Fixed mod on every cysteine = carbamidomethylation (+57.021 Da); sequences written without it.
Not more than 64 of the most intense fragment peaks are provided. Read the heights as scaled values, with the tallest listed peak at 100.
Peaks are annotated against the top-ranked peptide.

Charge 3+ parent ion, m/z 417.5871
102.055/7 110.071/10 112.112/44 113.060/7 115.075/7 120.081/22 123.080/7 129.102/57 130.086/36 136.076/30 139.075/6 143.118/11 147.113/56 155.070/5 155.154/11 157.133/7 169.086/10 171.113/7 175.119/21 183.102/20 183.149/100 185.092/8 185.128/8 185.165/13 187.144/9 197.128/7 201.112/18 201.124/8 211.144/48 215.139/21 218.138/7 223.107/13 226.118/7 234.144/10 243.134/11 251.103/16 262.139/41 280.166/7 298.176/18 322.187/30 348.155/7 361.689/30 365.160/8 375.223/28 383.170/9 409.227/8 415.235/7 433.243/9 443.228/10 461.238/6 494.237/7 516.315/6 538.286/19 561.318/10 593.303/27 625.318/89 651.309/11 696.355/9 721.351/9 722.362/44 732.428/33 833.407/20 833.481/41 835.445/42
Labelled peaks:
147.11: y1
234.14: y2
593.30: b5
129.10: y1-H2O
130.09: y1-NH3
185.17: a2
102.06: imm(E)
110.07: imm(H)
ID: VIEHNILVVSK (confidence 0.90)
PTMs: none; Precursor mass error: +0.0 ppm; Bonds covered: 3 of 10; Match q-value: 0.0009; Neutral mass: 1249.739 Da; Residues whose order the peaks leave open: V1-N5, I6-V9

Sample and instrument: In terms of species, the sample is from Nicotiana benthamiana. Conditions of this sample: material: leaf nuclear fractions and isolated Cajal bodies; extract: fluorescence-activated sorted nuclei and particles, crosslink reversed; method: label-free, Orbitrap Exploris 480, top20 HCD; pooled peak list. enzyme=trypsin. These are deconvoluted peaks, so an ion of higher charge, the precursor included, can appear at its 1+ m/z.